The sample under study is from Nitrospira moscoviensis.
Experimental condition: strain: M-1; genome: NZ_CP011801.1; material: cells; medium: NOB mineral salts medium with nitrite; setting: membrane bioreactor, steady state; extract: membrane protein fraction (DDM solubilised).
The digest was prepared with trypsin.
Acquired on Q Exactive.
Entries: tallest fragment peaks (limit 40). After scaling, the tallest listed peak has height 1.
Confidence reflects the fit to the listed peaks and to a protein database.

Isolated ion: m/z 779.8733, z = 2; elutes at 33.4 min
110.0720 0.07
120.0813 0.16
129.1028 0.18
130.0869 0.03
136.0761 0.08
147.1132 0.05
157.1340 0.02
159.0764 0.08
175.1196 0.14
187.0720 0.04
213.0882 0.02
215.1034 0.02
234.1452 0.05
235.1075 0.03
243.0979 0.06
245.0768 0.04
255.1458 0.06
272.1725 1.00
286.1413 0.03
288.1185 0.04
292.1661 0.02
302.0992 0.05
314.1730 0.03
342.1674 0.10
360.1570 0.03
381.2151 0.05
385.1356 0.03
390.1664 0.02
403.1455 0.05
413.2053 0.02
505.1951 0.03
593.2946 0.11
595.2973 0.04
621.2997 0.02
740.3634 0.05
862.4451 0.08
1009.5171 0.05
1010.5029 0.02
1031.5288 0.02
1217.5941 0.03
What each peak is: y1 (147.1132) | y2 (234.1452) | y3 (381.2151) | y5 (593.2946) | y6 (740.3634) | y8 (1031.5288) | y10 (1217.5941) | b2 (243.0979) | b3 (342.1674) | b4 (413.2053) | y1-H2O (129.1028) | y1-NH3 (130.0869) | a2 (215.1034) | a3 (314.1730) | internal VAD (286.1413) | internal FPD (360.1570) | imm F (120.0813) | imm Y (136.0761)
Candidates:
1) (fo)-DVVADYKFPDFSK (prob. 85%)
2) other (prob. 15%)
Modified residues: formylation on the N-terminus
Molecular formula: C73H103N15O23
Precursor mass error: -2.0 ppm
Bond coverage: 9 of 12
Residues the ladder does not order: D1-V2, Y6-K7, P9-D10